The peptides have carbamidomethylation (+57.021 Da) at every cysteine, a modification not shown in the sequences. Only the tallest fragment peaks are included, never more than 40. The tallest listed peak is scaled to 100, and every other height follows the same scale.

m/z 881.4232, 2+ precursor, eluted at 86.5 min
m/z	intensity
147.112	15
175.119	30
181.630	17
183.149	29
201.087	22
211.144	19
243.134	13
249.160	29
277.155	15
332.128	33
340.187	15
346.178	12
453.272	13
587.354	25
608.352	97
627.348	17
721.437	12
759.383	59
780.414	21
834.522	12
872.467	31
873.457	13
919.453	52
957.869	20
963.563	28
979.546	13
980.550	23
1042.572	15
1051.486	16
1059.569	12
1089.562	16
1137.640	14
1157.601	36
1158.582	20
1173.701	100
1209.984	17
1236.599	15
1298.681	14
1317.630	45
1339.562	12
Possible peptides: {"AEMICN[Deamidated]GILPIDQMR": "very high"}
Modified residues: deamidation on N6
Chemical formula: C73H124N20O24S3
Bond coverage: 8 of 14
From protein: Large subunit GTPase 1 homolog (Lsg1, G3GSI7)
Location: 441-455
Order taken from the database: A1-E2, G7-I8, P10-M14
Identified fragments:
175.119 → y1+
201.087 → b2+
332.128 → b3+
759.383 → y6+
872.467 → y7+
1042.572 → y9+
1157.601 → y10+
1317.630 → y11+

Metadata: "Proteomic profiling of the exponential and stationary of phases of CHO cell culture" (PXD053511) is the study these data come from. Species sampled: Cricetulus griseus. Enzyme used for proteolysis: trypsin. The instrument was Orbitrap Eclipse, and the fragmentation method was HCD.